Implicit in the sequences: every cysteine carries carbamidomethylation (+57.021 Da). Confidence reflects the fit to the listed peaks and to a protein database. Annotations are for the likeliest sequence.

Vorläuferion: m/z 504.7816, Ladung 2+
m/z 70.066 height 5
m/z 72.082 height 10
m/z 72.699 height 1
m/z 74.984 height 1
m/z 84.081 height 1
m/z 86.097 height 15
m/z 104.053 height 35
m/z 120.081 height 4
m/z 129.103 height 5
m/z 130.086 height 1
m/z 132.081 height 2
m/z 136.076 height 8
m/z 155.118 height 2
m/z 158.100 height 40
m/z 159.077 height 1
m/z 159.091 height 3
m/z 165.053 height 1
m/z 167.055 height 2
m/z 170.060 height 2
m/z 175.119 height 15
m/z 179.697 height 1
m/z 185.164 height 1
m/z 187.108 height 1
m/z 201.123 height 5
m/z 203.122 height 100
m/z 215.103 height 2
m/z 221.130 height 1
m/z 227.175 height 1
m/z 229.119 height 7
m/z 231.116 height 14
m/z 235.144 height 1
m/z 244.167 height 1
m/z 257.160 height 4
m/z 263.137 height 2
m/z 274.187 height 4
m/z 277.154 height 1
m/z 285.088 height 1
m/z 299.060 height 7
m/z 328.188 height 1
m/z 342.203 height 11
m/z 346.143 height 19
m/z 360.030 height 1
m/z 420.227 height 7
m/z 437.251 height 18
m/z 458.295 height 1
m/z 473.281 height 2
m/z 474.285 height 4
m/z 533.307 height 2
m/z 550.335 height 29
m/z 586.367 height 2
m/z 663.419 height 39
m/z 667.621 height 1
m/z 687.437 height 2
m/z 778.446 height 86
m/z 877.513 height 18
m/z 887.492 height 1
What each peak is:
- immonium V, 72.082
- immonium L/I, 86.097
- immonium M, 104.053
- immonium Y, 136.076
- y1, 175.119
- internal VD-28, 187.108
- internal DL-28, 201.123
- a2, 203.122
- internal VD, 215.103
- internal LL, 227.175
- internal DL, 229.119
- b2, 231.116
- internal YV-28, 235.144
- y2-17, 257.160
- internal YV, 263.137
- y2, 274.187
- internal LY, 277.154
- internal VDL, 328.188
- internal DLL, 342.203
- b3, 346.143
- y3-17, 420.227
- y3, 437.251
- y4-17, 533.307
- y4, 550.335
- y5, 663.419
- y6, 778.446
- y7, 877.513
Top candidate: MVDLLYVR
Match probability: 99%
Modifications: none | Calculated monoisotopic mass: 1007.5474 Da | Explained intensity: 82% | Bond coverage: 7 of 7 | Measured neutral mass: 1007.549 Da | Residues whose order the peaks leave open: none

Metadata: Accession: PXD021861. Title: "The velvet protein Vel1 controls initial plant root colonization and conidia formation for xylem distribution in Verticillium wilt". This one is from Verticillium dahliae JR2. Experimental condition: strain: JR2; material: mycelium; medium: potato dextrose medium; time: 72 h growth; extract: GFP-Trap affinity pull-down. Proteolysis: trypsin. Note that the instrument was Q Exactive HF. Fragments with a clear isotope pattern were recalculated as singly charged ions.